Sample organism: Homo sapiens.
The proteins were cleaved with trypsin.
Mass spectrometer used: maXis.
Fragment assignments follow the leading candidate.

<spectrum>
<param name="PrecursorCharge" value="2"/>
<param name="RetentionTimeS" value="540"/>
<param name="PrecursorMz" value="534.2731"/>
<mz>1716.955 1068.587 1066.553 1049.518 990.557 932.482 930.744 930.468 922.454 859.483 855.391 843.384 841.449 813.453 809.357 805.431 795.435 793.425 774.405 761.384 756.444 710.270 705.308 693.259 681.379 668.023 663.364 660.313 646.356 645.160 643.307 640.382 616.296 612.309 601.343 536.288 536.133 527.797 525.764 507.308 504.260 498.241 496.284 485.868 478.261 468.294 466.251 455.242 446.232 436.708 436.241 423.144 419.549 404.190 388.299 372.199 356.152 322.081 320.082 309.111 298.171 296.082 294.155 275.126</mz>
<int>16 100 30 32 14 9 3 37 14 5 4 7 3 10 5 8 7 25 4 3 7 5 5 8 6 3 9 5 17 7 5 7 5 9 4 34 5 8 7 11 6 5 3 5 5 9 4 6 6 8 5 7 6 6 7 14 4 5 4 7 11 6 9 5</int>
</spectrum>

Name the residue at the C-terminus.
Arginine [R].

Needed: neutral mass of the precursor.
The value is 1066.532 Da, the product of (m/z − 1.00728) and 2.

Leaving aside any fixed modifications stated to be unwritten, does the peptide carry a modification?
No, none to report.

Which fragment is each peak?
275.126,b_2
404.190,b_3-H2O
446.232,y_4
525.764,parent-NH3^2+
646.356,y_6
793.425,y_7
930.468,y_8

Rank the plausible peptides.
HHFISDGVR
Confidence: 0.95

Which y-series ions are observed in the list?
y4, y6, y7 and y8.

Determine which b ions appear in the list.
b2.

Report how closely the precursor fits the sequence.
The m/z calculates to 534.2727, so the error is +0.8 ppm.

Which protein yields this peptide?
Complement C3 (C3, P01024), residues 918 to 926.